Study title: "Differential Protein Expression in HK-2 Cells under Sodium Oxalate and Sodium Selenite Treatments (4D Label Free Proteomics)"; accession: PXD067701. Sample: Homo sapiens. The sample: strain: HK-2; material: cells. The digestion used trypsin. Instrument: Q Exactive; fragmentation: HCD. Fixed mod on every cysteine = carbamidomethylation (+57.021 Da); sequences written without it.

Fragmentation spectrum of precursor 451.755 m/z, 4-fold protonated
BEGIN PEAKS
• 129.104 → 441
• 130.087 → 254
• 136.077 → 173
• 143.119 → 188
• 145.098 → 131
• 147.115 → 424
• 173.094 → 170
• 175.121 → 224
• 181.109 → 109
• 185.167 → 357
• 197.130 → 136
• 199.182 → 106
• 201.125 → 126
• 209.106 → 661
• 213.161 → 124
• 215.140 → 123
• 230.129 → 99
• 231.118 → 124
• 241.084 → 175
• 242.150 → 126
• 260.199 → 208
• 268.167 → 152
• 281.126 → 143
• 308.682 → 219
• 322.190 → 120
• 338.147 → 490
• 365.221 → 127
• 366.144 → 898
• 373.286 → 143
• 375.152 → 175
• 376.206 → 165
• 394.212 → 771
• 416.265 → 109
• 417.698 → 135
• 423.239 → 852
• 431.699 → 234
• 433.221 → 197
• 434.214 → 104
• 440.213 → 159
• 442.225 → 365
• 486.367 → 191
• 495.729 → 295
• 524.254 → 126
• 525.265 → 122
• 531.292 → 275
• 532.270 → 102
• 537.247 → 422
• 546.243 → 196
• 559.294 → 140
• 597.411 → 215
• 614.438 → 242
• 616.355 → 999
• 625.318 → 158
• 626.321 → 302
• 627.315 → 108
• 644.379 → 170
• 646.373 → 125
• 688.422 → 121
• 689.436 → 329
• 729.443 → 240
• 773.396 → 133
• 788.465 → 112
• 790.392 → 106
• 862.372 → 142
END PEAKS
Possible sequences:
- STDHGHNLQTVQLLIK | 99%
Mods: none
Elemental formula: C78H130N24O25
Monoisotopic mass: 1802.9639 Da
Explained intensity: 30%
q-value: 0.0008
Protein's organism: Homo sapiens
Measured neutral mass: 1802.991 Da
Order not shown by the fragments: S1-N7
Ion assignments: 129.10 [y1-H2O] | 130.09 [y1-NH3] | 147.12 [y1] | 260.20 [y2] | 366.14 [b7-H2O²⁺] | 373.29 [y3] | 375.15 [b7²⁺] | 431.70 [b8²⁺] | 440.21 [b12³⁺] | 486.37 [y4] | 495.73 [b9²⁺] | 537.25 [b10-H2O²⁺] | 546.24 [b10²⁺] | 597.41 [y5-NH3] | 614.44 [y5] | 862.37 [b8]